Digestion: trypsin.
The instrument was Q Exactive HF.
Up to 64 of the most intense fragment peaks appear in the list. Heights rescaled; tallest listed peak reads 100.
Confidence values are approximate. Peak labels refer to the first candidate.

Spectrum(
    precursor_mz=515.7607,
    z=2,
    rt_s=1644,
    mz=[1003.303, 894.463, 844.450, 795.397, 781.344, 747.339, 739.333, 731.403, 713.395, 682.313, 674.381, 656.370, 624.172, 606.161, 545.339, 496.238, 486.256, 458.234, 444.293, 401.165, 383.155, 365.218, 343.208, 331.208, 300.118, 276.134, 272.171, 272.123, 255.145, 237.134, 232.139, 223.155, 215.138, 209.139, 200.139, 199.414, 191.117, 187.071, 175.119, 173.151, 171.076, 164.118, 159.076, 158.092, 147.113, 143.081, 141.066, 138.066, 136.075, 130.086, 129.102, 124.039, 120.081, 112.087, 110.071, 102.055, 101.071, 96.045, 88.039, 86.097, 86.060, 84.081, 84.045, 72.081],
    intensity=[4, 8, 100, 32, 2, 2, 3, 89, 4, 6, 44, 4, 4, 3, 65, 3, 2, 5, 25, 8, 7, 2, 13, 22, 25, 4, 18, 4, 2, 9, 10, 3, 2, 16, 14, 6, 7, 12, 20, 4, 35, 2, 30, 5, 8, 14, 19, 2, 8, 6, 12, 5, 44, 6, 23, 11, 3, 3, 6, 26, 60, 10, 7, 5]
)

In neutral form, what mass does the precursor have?
Neutral mass: 1029.507 Da; formula: (m/z − 1.00728) × 2.

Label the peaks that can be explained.
ion	m/z
y1	175.119
y2	232.139
y3	331.208
y4	444.293
y5	545.339
y6	674.381
y7	731.403
y8	844.450
b2	187.071
b3	300.118
y1-NH3	158.092
y6-H2O	656.370
y7-H2O	713.395
a2	159.076
a3	272.123
int P[+15.9949]G-CO	143.081
int P[+15.9949]G	171.076
int TI	215.138
int P[+15.9949]GET	401.165
imm(V)	72.081
imm(E-H2O)	84.045
imm(L/I)	86.097
imm(E)	102.055
imm(R-NH3)	112.087

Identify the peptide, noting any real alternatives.
GEP[+15.9949]GETIVGR - 0.90